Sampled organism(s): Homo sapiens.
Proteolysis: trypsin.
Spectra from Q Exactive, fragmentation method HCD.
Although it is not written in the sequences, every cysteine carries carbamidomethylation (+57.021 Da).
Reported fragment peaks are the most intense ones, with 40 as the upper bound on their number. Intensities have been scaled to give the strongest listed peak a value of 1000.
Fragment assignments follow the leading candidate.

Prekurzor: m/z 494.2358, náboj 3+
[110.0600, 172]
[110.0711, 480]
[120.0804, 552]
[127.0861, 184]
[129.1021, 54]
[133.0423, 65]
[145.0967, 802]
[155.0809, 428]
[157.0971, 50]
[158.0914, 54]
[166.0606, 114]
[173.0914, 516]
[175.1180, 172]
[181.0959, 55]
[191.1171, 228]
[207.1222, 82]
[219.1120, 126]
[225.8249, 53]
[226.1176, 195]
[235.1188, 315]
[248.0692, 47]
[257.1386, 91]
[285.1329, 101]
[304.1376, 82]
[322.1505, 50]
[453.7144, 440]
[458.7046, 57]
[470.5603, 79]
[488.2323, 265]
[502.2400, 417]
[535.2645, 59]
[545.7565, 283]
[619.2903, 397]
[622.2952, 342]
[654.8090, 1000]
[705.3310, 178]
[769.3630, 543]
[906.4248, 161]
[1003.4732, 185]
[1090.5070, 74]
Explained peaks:
y1 175.1180
y4 535.2645
y5 622.2952
y6 769.3630
y7 906.4248
y7 2+ 453.7144
y8 1003.4732
y8 2+ 502.2400
y9 1090.5070
y9 2+ 545.7565
y10 2+ 619.2903
y11 2+ 654.8090
y12 2+ 705.3310
y12 3+ 470.5603
b2 173.0914
y1-NH3 158.0914
b2-H2O 155.0809
b3-H2O 226.1176
a2 145.0967
p-H2O 3+ 488.2323
internal AF-CO 191.1171
internal PH-CO 207.1222
internal AF 219.1120
internal PH 235.1188
internal SC 248.0692
internal HF-CO 257.1386
internal HF 285.1329
internal SPH-H2O 304.1376
internal SPH 322.1505
imm(H) 110.0711
imm(F) 120.0804
imm(C(cam)) 133.0423
Sequence: ATAFSPHFSCISR
Confidence in the match: 0.99
Modified residues: only the fixed ones | Molecular formula: C65H97N19O19S | Explained intensity: 92% | Backbone bonds with an ion: 10 of 12 | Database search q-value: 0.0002 | Source protein: INO80 complex subunit D (INO80D, Q53TQ3) | Residues whose order the peaks leave open: C10-S12